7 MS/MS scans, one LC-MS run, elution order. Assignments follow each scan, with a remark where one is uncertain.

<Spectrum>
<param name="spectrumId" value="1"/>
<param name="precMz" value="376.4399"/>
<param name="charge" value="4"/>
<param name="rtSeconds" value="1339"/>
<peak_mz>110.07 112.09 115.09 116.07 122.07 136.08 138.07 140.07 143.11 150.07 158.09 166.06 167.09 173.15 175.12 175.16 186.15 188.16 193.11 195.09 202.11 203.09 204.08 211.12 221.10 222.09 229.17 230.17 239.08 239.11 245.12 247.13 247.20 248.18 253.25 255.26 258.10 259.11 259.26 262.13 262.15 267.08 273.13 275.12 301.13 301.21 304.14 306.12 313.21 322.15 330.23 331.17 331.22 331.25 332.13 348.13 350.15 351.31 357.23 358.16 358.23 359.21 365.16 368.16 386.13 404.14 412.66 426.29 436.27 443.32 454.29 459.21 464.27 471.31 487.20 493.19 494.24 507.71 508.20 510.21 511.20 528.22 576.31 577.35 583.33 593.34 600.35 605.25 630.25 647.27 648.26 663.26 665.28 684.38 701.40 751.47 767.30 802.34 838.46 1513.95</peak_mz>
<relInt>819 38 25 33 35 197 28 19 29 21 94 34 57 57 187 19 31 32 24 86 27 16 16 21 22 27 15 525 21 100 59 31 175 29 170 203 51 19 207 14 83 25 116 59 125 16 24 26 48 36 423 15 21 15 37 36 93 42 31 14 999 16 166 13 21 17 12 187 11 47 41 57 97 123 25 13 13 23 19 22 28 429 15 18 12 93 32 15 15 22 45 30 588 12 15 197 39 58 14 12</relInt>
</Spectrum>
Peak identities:
ion	m/z
y1 +R	175.12
y2 +S	262.15
y3 +C	365.16
y4 +Y	528.22
y5 +H	665.28
y6 +H	802.34
b1 +[+229.1629]-Q	358.23
b2 +I	471.31
b3 +E	600.35
b4 +T	701.40
b5 +H	838.46
y1-17	158.09
y2-17	245.12
y3-17	348.13
y4-18	510.21
y4-17	511.20
y5-18	647.27
y5-17	648.26
y8-18^2+	507.71
b2-17	454.29
b3-17	583.33
a1	330.23
a2	443.32
internal TH-28	211.12
internal TH-18	221.10
internal YC-28	239.08
internal TH	239.11
internal HH-28	247.13
internal YC	267.08
internal HY-28	273.13
internal HH	275.12
internal HY	301.13
internal ETH-18	350.15
internal ETH	368.16
internal HYC	404.14
immonium H	110.07
immonium R-17	112.09
immonium Y	136.08
intact tag	230.17
Leading candidate: [+229.1629]-QIETHHYCSR (prob. 0.90)
Measured neutral mass: 1501.730 Da

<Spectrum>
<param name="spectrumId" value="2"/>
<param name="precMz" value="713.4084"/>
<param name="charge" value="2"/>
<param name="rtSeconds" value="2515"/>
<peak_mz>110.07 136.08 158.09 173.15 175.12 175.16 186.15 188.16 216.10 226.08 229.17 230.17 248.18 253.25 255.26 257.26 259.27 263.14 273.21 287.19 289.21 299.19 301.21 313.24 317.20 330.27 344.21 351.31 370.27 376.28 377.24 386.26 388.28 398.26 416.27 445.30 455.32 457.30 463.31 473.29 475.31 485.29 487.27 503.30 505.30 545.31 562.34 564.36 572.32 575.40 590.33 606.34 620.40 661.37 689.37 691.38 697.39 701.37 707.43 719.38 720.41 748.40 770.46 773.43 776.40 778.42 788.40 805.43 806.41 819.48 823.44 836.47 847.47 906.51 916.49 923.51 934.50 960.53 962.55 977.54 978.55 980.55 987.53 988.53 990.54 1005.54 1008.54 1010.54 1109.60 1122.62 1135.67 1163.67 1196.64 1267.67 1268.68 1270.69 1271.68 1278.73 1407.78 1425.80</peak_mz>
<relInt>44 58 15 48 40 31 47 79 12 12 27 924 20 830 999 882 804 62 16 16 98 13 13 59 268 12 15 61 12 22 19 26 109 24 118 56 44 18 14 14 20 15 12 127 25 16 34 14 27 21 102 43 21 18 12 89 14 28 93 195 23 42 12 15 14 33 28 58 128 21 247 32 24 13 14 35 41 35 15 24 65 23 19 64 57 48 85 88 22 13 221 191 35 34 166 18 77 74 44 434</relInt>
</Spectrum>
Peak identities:
ion	m/z
y2 +PF	263.14
y3 +K[TMT6plex]	620.40
y4 +S	707.43
y5 +E	836.47
y6 +S	923.51
y7 +S	1010.54
y8 +V	1109.60
b1 +[TMT6plex]-S	317.20
b2 +V	416.27
b3 +S	503.30
b4 +S	590.33
b5 +E	719.38
b6 +S	806.41
b7 +K[TMT6plex]	1163.67
b2-18	398.26
b3-18	485.29
b4-18	572.32
b5-18	701.37
b6-18	788.40
a1	289.21
a2	388.28
a3	475.31
a4	562.34
a5	691.38
a6	778.42
a7	1135.67
parent	1425.80
intact tag	230.17
Leading candidate: [TMT6plex]-SVSSESK[TMT6plex]PF (prob. 0.90)
Molecular formula: C58[13C]8H106N12[15N]2O20
Monoisotopic mass: 1424.7917 Da
Measured neutral mass: 1424.802 Da
Specificity: one end was not made by the enzyme
Order not fixed by the main ion series: P8-F9

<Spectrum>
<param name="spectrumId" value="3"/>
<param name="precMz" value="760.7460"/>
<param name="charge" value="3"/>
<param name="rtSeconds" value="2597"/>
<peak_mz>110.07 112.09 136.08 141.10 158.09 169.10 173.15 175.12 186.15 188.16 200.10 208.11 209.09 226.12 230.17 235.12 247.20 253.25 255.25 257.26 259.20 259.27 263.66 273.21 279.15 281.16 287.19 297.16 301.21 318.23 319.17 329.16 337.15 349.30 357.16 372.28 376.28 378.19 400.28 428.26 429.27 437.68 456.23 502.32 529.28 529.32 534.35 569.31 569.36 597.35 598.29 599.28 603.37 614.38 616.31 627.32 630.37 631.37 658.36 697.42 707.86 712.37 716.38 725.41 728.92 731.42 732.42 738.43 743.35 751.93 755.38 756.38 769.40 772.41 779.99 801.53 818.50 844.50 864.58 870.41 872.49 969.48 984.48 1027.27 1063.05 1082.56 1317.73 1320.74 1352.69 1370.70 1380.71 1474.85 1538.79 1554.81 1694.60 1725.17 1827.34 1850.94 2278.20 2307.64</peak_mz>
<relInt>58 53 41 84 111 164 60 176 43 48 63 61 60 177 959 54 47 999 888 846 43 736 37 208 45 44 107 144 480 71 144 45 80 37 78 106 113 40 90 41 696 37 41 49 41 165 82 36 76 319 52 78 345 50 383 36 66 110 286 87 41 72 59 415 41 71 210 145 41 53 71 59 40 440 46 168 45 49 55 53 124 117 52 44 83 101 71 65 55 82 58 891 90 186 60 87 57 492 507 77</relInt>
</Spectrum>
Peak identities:
ion	m/z
y1 +R	175.12
y3 +GS	319.17
y6 +PAE	616.31
y7 +R	772.41
y15	1554.81
y18 +PAQ	1850.94
b1 +[TMT6plex]-A	301.21
b2 +Q	429.27
b4 +PA	597.35
b5 +Q	725.41
y1-17	158.09
y6-18	598.29
y6-17	599.28
y7-17	755.38
y7-17^2+	378.19
y8-17	870.41
y9-17	969.48
y10-17	1082.56
y15-17^2+	769.40
a1	273.21
a4	569.36
a5	697.42
internal PAG	226.12
internal QPA	297.16
internal PAGM	357.16
internal PAGMV	456.23
internal PAGMVL	569.31
immonium R-17	112.09
intact tag	230.17
Leading candidate: [TMT6plex]-AQPAQPAGMVLVDRPAEGSR selected as M+1 (prob. 0.90)
Molecular formula: C94[13C]4H164N29[15N]O30S
Monoisotopic mass: 2278.2055 Da
Measured neutral mass: 2279.216 Da (M+1 peak)
Order not fixed by the main ion series: P3-A4, P6-D13, P15-E17, G18-S19

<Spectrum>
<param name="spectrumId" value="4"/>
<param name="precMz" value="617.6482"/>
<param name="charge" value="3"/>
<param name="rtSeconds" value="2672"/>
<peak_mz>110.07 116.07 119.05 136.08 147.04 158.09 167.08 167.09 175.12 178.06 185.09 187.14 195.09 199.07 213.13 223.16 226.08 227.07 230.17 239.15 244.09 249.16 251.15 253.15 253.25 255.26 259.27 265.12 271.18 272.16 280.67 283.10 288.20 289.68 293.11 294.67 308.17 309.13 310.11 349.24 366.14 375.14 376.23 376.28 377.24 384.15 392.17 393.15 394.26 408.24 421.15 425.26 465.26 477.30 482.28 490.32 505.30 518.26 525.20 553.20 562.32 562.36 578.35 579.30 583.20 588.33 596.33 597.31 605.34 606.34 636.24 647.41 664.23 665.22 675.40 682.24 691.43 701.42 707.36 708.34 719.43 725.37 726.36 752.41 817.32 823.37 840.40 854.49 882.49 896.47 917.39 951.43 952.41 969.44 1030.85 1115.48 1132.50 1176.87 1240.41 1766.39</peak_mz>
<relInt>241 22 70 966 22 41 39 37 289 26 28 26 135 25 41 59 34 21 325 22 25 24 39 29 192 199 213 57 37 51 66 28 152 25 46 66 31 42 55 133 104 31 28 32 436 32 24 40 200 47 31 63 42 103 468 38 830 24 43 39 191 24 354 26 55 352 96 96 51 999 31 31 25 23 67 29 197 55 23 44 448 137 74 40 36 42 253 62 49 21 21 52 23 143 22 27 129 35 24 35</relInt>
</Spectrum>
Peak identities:
ion	m/z
y1 +R	175.12
y2 +I	288.20
y3 +H	425.26
y3^2+	213.13
y4 +G	482.28
y5 +N	596.33
y6 +E	725.37
y7 +N[Deamidated]	840.40
y8 +E	969.44
y9 +Y	1132.50
b1 +[TMT6plex]-F	377.24
b2 +Q	505.30
b3 +T	606.34
b4 +L	719.43
b5 +Y	882.49
y1-17	158.09
y2-17	271.18
y3-17	408.24
y4-17	465.26
y5-17	579.30
y6-18	707.36
y6-17	708.34
y7-17	823.37
y8-18	951.43
y8-17	952.41
y9-17	1115.48
b3-18	588.33
b4-18	701.42
a1	349.24
a2	477.30
a3	578.35
a4	691.43
a5	854.49
internal GH-28	167.09
internal GH	195.09
internal HI-28	223.16
internal EN-18	226.08
internal EN	244.09
internal HI	251.15
internal YE-28	265.12
internal YE	293.11
internal GHI	308.17
internal NGH	309.13
immonium H	110.07
immonium Y	136.08
intact tag	230.17
Leading candidate: [TMT6plex]-FQTLYEN[Deamidated]ENGHIR (prob. 0.85); else [TMT6plex]-FQTLYENEN[Deamidated]GHIR (prob. 0.15)
Molecular formula: C79[13C]4H124N21[15N]O26
Monoisotopic mass: 1849.9162 Da
Measured neutral mass: 1849.923 Da
Order not fixed by the main ion series: none

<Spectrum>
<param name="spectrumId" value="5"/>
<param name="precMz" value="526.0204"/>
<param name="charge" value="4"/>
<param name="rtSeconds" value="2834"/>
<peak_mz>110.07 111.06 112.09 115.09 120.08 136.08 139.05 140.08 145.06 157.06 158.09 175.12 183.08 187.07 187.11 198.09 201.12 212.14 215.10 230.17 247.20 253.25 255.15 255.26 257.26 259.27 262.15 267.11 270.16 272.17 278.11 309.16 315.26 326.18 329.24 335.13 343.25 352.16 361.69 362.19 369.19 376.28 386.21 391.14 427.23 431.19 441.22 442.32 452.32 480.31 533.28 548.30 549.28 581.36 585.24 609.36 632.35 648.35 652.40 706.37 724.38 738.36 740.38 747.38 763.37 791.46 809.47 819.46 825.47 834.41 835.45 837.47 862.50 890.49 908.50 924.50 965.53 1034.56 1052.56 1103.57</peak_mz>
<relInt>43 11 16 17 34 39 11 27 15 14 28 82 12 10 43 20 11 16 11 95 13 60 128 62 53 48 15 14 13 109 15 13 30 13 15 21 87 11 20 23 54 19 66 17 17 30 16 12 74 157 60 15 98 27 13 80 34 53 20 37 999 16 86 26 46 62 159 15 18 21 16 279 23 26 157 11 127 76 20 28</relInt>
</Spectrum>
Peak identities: no assignments
Leading candidate: none found
Measured neutral mass: 2100.052 Da

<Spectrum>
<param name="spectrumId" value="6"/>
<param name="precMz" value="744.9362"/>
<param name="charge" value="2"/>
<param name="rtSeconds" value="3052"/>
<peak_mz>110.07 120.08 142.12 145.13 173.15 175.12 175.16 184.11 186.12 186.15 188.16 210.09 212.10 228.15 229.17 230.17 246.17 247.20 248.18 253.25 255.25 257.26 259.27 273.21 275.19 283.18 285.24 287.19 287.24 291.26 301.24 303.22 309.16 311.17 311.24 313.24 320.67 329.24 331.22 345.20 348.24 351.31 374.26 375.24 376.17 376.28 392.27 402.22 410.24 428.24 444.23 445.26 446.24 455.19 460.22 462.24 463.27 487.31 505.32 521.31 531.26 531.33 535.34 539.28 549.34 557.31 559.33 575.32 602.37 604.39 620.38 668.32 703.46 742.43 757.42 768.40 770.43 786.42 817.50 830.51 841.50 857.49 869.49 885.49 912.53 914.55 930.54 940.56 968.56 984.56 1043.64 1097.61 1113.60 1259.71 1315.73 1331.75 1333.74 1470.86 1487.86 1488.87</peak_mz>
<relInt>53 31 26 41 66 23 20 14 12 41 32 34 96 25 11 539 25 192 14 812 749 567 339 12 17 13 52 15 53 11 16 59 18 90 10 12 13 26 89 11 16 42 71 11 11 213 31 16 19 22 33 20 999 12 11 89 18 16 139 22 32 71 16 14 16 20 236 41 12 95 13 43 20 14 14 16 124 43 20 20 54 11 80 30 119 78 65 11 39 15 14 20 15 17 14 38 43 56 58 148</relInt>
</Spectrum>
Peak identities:
ion	m/z
y1 +K[TMT6plex]	376.28
y2 +E	505.32
y3 +V	604.39
y4 +V	703.46
y5 +N	817.50
y6 +P[Oxidation]	930.54
y7 +L	1043.64
b1 +[TMT6plex]-T	331.22
b2 +D	446.24
b3 +L	559.33
b5 +P[Oxidation]N	786.42
b6 +V	885.49
b7 +V	984.56
b8 +E	1113.60
y2-18	487.31
y6-18	912.53
b2-18	428.24
b5-18	768.40
a1	303.22
a3	531.33
a6	857.49
parent	1488.87
intact tag	230.17
Leading candidate: [TMT6plex]-TDLP[Oxidation]NVVEK[TMT6plex] (prob. 0.75); else none of these (prob. 0.25)
Measured neutral mass: 1487.858 Da

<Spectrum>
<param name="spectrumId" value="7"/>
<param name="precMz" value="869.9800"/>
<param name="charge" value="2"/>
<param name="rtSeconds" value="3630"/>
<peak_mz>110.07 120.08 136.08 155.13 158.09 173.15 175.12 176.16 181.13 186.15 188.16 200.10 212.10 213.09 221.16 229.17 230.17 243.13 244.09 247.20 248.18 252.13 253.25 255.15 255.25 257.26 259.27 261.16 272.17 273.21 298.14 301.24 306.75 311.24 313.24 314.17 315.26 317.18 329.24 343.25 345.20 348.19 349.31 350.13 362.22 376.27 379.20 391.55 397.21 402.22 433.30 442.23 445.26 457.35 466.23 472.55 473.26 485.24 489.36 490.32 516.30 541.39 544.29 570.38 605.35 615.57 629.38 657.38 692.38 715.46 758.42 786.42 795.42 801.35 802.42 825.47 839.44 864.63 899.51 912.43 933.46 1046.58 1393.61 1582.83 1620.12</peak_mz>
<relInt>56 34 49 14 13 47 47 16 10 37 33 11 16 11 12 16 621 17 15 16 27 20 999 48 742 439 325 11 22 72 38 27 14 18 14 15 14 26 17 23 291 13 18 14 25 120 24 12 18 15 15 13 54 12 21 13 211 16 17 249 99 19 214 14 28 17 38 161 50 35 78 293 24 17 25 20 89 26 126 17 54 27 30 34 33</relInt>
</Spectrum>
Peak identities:
ion	m/z
y1 +K[TMT6plex]	376.27
y2 +N	490.32
y3 +D	605.35
y4 +S	692.38
y5 +F	839.44
b1 +[TMT6plex]-D	345.20
b2 +Q	473.26
b3 +A	544.29
b4 +L	657.38
b5 +E	786.42
b6 +I	899.51
b7 +F	1046.58
a2	445.26
a3	516.30
a4	629.38
a5	758.42
internal ALE	314.17
internal IFS	348.19
internal FSD	350.13
internal QALE	442.23
immonium F	120.08
intact tag	230.17
Leading candidate: [TMT6plex]-DQALEIFSDNK[TMT6plex] selected as M+1 (prob. 0.99)
Molecular formula: C71[13C]8H126N16[15N]2O25
Monoisotopic mass: 1736.9351 Da
Measured neutral mass: 1737.945 Da (M+1 peak)
Order not fixed by the main ion series: none

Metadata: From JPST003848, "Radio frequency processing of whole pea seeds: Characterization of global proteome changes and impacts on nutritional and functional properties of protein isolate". Sample origin: Lathyrus oleraceus subsp. oleraceus. Sample details: material: seed protein isolate. The proteins had been digested by trypsin. Analysis was carried out on Q Exactive.